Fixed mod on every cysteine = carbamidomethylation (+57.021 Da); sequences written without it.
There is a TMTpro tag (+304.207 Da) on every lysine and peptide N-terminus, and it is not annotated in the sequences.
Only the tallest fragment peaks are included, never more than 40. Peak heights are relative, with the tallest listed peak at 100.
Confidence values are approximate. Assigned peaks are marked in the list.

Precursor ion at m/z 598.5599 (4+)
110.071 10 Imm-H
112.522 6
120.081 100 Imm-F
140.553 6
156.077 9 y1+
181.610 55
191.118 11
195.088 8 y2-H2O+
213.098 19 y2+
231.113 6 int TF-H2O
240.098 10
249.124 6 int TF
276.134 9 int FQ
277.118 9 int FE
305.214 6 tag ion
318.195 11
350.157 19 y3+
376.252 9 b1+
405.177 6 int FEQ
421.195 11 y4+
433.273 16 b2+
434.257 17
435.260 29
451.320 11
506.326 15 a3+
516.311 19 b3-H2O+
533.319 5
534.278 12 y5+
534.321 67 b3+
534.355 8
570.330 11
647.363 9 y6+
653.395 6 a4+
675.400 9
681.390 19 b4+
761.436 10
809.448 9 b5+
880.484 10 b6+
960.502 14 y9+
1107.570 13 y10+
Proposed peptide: AGTFQAFEQFGQQLLAHGH (confident)
Modifications: only the fixed ones
Chemical formula: C103[13C]7H160N28[15N]2O30
Mass error: +0.5 ppm
Intensity explained: 69%
Backbone bonds with an ion: 14 of 18
Source protein: Spectrin alpha chain, non-erythrocytic 1 (SPTAN1, Q13813)
Position in protein: 1392-1410
Taxon: Homo sapiens
Measured neutral mass: 2390.210 Da
Specificity: one end was not made by the enzyme

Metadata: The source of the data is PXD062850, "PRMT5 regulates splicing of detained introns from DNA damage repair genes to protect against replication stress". The sample was prepared from Homo sapiens. Experimental condition: material: Merkel cell carcinoma cells. The proteins were cleaved with trypsin. MS/MS on Orbitrap Eclipse, fragmentation by HCD.